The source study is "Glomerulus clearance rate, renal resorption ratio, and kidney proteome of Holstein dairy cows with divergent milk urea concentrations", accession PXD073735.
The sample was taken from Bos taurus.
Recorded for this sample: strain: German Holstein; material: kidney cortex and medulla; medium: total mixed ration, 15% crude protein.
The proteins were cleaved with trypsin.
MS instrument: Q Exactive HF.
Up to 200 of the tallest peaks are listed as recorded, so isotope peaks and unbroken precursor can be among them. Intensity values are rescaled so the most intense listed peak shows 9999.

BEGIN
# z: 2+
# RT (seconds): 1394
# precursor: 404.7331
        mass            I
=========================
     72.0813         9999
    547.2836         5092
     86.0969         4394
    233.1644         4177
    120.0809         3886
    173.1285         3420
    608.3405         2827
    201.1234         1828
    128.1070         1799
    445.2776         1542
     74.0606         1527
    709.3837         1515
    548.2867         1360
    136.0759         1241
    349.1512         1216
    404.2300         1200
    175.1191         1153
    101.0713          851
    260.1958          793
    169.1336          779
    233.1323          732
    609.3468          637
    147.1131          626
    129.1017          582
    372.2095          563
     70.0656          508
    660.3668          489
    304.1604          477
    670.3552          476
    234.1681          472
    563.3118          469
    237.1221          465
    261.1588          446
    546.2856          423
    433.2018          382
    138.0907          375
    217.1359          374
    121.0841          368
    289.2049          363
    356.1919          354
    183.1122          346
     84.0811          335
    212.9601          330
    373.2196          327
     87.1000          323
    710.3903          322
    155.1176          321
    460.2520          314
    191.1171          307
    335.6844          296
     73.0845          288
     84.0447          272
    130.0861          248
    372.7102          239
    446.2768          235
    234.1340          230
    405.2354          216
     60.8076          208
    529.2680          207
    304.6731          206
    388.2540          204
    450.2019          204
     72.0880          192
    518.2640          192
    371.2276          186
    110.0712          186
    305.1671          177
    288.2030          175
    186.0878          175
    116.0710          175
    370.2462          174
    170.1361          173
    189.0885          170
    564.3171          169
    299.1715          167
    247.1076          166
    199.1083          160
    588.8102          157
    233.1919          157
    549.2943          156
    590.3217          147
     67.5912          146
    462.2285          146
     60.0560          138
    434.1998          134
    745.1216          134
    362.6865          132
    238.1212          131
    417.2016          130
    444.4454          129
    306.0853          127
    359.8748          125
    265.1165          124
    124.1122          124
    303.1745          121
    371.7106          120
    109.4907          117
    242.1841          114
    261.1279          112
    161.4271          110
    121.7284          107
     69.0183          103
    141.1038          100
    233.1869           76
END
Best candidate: VTYGQLK
Chance of being right: 99%
Molecular formula: C37H61N9O11 | Theoretical neutral mass: 807.4491 Da | Precursor mass error: +3.2 ppm | Intensity explained: 52% | Backbone bonds with an ion: 6 of 6 | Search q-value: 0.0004 | Measured neutral mass: 807.452 Da | Residues the ladder does not order: none
Assigned peaks: imm. V at 72.08 | imm. V isotope at 73.08 | imm. T at 74.06 | imm. Q-NH3 at 84.04 | imm. K-NH3 at 84.08 | imm. L/I at 86.10 | imm. L/I isotope at 87.10 | imm. Q at 101.07 | y1-H2O at 129.10 | y1-NH3 at 130.09 | imm. Y at 136.08 | y1 at 147.11 | a2 at 173.13 | b2-H2O at 183.11 | internal GQ at 186.09 | b2 at 201.12 | internal TY-CO at 237.12 | y2-H2O at 242.18 | internal TY-H2O at 247.11 | y2 at 260.20 | internal TY at 265.12 | internal GQL at 299.17 | y5 2+ at 304.67 | internal YGQ at 349.15 | y3-H2O at 370.25 | y3-NH3 at 371.23 | y3 at 388.25 | y4 at 445.28 | y4 isotope at 446.28 | y5 at 608.34 | y5 isotope at 609.35 | y6 at 709.38 | y6 isotope at 710.39